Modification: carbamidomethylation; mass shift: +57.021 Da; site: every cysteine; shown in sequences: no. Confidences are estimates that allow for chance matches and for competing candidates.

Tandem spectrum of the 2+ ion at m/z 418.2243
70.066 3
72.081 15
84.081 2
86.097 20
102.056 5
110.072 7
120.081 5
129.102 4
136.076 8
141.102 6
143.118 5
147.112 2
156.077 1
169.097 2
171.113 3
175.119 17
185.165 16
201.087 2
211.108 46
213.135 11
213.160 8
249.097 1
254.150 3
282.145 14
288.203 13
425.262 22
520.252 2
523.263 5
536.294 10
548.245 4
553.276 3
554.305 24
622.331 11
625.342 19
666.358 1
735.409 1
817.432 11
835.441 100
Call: D[Dehydrated]IAEHLR
Estimated confidence: 0.90
Calculated mass: 834.4348 Da
Matched intensity: 71%
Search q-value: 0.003
Observed mass: 834.434 Da
Order not shown by the fragments: D1-I2
Peak annotations: immonium L/I = 86.097, immonium E = 102.056, immonium H = 110.072, y1 = 175.119, int. AE = 201.087, b2 = 211.108, a3 = 254.150, b3 = 282.145, y2 = 288.203, y3 = 425.262, a5 = 520.252, y4-H2O = 536.294, b5 = 548.245, y4 = 554.305, y5 = 625.342, parent = 835.441

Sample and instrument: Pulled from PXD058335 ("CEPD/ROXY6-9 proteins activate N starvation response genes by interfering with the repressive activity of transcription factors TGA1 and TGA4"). Sample source (organism): Arabidopsis thaliana. Experimental condition: strain: Col-0; material: root; treatment: biotin 150 µM, 1 h; extract: streptavidin pull-down of biotinylated proteins. Proteolysis was carried out with trypsin. Mass spectrometer used: Q Exactive HF. Peaks come from MaxQuant's processed lists, in which most multiply charged fragments are given as 1+.